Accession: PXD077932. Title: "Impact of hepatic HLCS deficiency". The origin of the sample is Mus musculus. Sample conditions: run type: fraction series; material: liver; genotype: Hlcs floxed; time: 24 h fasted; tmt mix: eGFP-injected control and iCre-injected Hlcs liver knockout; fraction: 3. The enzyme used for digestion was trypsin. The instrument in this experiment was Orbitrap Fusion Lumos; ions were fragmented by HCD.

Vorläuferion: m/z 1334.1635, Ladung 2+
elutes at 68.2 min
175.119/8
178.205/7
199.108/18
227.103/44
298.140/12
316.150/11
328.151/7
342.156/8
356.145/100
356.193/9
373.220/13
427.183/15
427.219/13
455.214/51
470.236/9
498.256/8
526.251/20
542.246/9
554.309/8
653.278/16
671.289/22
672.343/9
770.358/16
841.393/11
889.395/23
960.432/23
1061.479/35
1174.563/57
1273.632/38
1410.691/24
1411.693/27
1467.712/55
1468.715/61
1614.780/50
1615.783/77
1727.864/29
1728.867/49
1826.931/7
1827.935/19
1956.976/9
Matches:
#1 VAPEEVSEVIFGHVLTAGC(+57.02)GQNPTR 99%
PTMs: carbamidomethylation on C19
Precursor mass error: +0.1 ppm
Backbone bonds with an ion: 14 of 24
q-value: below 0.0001
Precursor neutral mass: 2666.312 Da
Order not shown by the fragments: V1-E5, V6-E8, G18-C19, G20-N22, P23-T24
Peak assignments: 175.12 (y1) | 199.11 (PT internal) | 227.10 (PE internal) | 298.14 (APE internal) | 316.15 (EVS internal) | 342.16 (FGH internal) | 356.15 (PEE internal) | 356.19 (y3-NH3) | 373.22 (y3) | 427.18 (APEE internal) | 455.21 (PEEV internal) | 470.24 (y4-NH3) | 498.26 (a5) | 526.25 (b5) | 542.25 (PEEVS internal) | 671.29 (PEEVSE internal) | 672.34 (y6) | 841.39 (b8) | 889.40 (y8) | 960.43 (y9) | 1061.48 (y10) | 1174.56 (y11) | 1273.63 (y12) | 1410.69 (y13) | 1411.69 (y13 isotope) | 1467.71 (y14) | 1468.72 (y14 isotope) | 1614.78 (y15) | 1615.78 (y15 isotope) | 1727.86 (y16) | 1728.87 (y16 isotope) | 1826.93 (y17)